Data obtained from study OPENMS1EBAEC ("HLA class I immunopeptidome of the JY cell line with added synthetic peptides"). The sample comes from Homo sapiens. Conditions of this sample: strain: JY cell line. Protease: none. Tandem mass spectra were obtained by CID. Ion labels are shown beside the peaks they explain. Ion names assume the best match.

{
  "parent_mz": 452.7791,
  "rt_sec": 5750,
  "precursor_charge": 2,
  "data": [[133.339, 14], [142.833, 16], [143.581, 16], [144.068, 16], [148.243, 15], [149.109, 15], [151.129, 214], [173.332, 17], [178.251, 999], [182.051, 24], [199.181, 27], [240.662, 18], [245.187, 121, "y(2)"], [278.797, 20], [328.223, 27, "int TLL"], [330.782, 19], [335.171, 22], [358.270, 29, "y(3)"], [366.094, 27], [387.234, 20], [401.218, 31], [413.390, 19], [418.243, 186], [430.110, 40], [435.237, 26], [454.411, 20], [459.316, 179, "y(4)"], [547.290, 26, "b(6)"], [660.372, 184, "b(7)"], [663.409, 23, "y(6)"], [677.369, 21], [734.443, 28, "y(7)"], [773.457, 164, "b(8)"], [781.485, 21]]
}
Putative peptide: GLAGFTLLL
Confidence in the match: 0.95
Other possibilities: none found
PTMs: none
Molecular formula: C44H73N9O11
Theoretical neutral mass: 903.5430 Da
Matched intensity: 29%
Cleavages seen: 6 of 8
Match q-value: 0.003
Source protein: Transmembrane and ubiquitin-like domain-containing protein 1 (TMUB1, Q9BVT8)
Position in protein: 228-236
Protein's organism: Homo sapiens
Observed mass: 903.544 Da